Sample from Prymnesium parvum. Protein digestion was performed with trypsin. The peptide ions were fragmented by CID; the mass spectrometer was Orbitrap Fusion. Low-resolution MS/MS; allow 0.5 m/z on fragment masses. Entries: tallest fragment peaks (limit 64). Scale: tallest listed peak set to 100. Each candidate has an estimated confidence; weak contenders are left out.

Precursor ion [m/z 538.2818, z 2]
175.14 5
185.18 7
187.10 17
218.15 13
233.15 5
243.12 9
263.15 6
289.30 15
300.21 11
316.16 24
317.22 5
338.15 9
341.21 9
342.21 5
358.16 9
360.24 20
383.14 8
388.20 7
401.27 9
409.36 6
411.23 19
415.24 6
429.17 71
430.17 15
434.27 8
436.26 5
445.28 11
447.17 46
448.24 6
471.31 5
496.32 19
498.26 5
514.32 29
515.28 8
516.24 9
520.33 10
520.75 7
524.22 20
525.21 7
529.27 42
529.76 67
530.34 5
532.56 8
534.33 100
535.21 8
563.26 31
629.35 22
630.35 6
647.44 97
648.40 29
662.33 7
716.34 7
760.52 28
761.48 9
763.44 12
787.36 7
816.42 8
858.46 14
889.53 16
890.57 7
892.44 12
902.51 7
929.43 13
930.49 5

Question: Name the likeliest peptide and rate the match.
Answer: ADELLSSAAAK (prob. 99%)

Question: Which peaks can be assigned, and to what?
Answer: 218.15 = y2; 289.30 = y3; 360.24 = y4; 447.17 = y5; 534.33 = y6; 647.44 = y7; 760.52 = y8; 889.53 = y9; 445.28 = y9 2+; 187.10 = b2; 316.16 = b3; 429.17 = b4; 629.35 = b6; 716.34 = b7; 787.36 = b8; 858.46 = b9; 929.43 = b10; 411.23 = b4-H2O; 524.22 = b5-H2O; 401.27 = a4; 514.32 = a5; 529.27 = parent-H2O 2+; 430.17 = b4 13C; 448.24 = y5 13C; 525.21 = b5-H2O 13C; 535.21 = y6 13C; 648.40 = y7 13C; 761.48 = y8 13C; 890.57 = y9 13C; 930.49 = b10 13C

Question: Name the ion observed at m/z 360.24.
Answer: m/z 360.24: y4, the last 4 residues (AAAK), charge 1+.